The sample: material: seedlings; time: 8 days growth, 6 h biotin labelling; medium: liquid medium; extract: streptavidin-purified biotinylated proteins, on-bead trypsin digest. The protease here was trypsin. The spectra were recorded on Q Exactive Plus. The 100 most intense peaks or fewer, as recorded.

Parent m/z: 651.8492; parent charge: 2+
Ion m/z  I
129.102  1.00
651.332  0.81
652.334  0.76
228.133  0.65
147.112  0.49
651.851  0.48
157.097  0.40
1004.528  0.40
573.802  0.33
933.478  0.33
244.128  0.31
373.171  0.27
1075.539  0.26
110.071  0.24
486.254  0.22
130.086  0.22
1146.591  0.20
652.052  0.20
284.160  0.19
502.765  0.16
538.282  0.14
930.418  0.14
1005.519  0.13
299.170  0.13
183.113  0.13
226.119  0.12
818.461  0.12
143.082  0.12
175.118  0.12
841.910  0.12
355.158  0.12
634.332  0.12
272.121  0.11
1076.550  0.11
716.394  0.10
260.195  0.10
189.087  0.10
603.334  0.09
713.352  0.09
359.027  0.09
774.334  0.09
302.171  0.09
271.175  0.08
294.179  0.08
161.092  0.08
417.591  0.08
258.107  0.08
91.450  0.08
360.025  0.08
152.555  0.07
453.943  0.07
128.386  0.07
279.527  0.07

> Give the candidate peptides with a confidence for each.
GVAAADSKDDLLK [very strong]

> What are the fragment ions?
147.112	y1
260.195	y2
603.334	y5
818.461	y7
933.478	y8
1004.528	y9
502.765	y9^2+
538.282	y10^2+
1146.591	y11
573.802	y11^2+
157.097	b2
228.133	b3
299.170	b4
930.418	b10
130.086	y1-NH3
129.102	a2
271.175	a4
651.851	parent^2+
143.082	int. AA
244.128	int. KD
258.107	int. AAD